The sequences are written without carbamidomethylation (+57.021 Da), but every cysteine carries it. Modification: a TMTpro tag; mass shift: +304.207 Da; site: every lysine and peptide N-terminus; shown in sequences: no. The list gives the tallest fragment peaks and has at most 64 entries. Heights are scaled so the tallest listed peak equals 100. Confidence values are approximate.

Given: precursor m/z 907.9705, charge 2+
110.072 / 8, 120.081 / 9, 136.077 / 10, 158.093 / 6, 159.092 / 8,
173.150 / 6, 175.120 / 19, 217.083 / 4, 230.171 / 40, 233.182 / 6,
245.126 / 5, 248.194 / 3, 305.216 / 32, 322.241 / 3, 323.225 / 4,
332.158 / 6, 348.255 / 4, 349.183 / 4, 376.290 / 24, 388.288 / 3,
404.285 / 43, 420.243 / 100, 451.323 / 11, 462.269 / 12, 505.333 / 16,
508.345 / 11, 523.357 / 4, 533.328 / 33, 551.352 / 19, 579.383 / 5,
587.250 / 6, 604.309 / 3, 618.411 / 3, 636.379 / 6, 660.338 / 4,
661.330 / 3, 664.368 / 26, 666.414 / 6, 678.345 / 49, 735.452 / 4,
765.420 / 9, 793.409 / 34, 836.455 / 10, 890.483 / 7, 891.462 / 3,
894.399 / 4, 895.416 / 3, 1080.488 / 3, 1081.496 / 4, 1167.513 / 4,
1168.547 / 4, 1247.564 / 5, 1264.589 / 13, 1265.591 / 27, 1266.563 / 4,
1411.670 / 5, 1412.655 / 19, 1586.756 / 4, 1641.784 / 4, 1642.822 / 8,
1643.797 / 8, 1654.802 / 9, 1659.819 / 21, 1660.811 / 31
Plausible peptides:
1. VFPSWTDSELSSR [99%]
Calculated mass: 1813.9171 Da
Mass error: +5.1 ppm
Matched intensity: 35%
Backbone bonds with an ion: 8 of 12
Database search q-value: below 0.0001
From protein: Proline-rich protein 7 (Prr7, Q3V0I2)
Position in protein: 234-246
Organism: Mus musculus
Peak labels:
110.072 / 8 <n/a>, 120.081 / 9 <immonium F>, 136.077 / 10 <n/a>, 158.093 / 6 <y1-NH3>, 159.092 / 8 <immonium W>,
173.150 / 6 <n/a>, 175.120 / 19 <y1>, 217.083 / 4 <n/a>, 230.171 / 40 <n/a>, 233.182 / 6 <n/a>,
245.126 / 5 <y2-NH3>, 248.194 / 3 <n/a>, 305.216 / 32 <whole tag>, 322.241 / 3 <n/a>, 323.225 / 4 <n/a>,
332.158 / 6 <y3-NH3>, 348.255 / 4 <n/a>, 349.183 / 4 <y3>, 376.290 / 24 <a1>, 388.288 / 3 <n/a>,
404.285 / 43 <b1>, 420.243 / 100 <n/a>, 451.323 / 11 <n/a>, 462.269 / 12 <y4>, 505.333 / 16 <n/a>,
508.345 / 11 <n/a>, 523.357 / 4 <a2>, 533.328 / 33 <n/a>, 551.352 / 19 <b2>, 579.383 / 5 <n/a>,
587.250 / 6 <internal PSWTD>, 604.309 / 3 <n/a>, 618.411 / 3 <n/a>, 636.379 / 6 <n/a>, 660.338 / 4 <y6-H2O>,
661.330 / 3 <n/a>, 664.368 / 26 <n/a>, 666.414 / 6 <n/a>, 678.345 / 49 <y6>, 735.452 / 4 <n/a>,
765.420 / 9 <n/a>, 793.409 / 34 <n/a>, 836.455 / 10 <n/a>, 890.483 / 7 <n/a>, 891.462 / 3 <n/a>,
894.399 / 4 <n/a>, 895.416 / 3 <n/a>, 1080.488 / 3 <y9>, 1081.496 / 4 <y9 isotope>, 1167.513 / 4 <y10>,
1168.547 / 4 <n/a>, 1247.564 / 5 <y11-NH3>, 1264.589 / 13 <y11>, 1265.591 / 27 <n/a>, 1266.563 / 4 <n/a>,
1411.670 / 5 <y12>, 1412.655 / 19 <n/a>, 1586.756 / 4 <n/a>, 1641.784 / 4 <n/a>, 1642.822 / 8 <n/a>,
1643.797 / 8 <n/a>, 1654.802 / 9 <n/a>, 1659.819 / 21 <n/a>, 1660.811 / 31 <n/a>

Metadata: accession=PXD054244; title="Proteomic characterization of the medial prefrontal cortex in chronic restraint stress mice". Sample species: Mus musculus. Conditions of this sample: material: medial prefrontal cortex. The digest was prepared with trypsin. Instrument | Orbitrap Fusion Lumos.